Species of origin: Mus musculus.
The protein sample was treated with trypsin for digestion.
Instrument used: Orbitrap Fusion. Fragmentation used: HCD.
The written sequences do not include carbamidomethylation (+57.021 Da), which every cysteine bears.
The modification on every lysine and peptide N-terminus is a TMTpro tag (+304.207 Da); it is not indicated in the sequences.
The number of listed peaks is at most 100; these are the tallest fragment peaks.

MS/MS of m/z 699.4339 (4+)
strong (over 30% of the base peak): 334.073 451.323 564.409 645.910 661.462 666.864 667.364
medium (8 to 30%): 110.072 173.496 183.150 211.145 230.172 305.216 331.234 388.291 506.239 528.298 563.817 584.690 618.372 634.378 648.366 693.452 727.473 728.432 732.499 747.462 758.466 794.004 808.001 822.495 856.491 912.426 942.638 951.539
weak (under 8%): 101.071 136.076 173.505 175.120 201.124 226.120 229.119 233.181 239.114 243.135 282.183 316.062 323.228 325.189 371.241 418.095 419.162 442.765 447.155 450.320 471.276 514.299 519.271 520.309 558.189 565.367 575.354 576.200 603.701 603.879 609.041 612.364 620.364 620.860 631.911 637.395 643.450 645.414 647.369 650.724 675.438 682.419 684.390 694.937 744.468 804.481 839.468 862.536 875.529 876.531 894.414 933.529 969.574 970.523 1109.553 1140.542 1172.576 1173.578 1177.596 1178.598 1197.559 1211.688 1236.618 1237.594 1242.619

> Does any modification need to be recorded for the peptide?
None to report.

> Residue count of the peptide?
Peptide length = 17 residues.

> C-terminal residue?
Lysine, symbol K.

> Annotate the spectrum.
451.323 y1 +K | 564.409 y2 +I | 661.462 y3 +P | 331.234 y3++ | 732.499 y4 +A | 942.638 y6 +PI | 520.309 b2 +SQ | 648.366 b3 +Q | 645.910 b6++ +PLK | 758.466 b8++ +PQ | 808.001 b9++ +V | 876.531 b10++ +H | 584.690 b10+++ | 618.372 b11+++ +T | 650.724 b12+++ +P | 643.450 y3-H2O | 637.395 b6-NH3++ | 694.937 precursor-H2O++++ | 282.183 int PIA | 325.189 int PQV | 101.071 Q immonium | 110.072 H immonium | 305.216 whole tag

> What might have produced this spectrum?
1) SQQPLKPQVHTPIAPIK: 99%
Another precursor seems to contribute: LTDIHGNALQYNK [z=3] - 565.367 y2 | 634.378 b3 | 728.432 y3 | 747.462 b4 | 856.491 y4 | 969.574 y5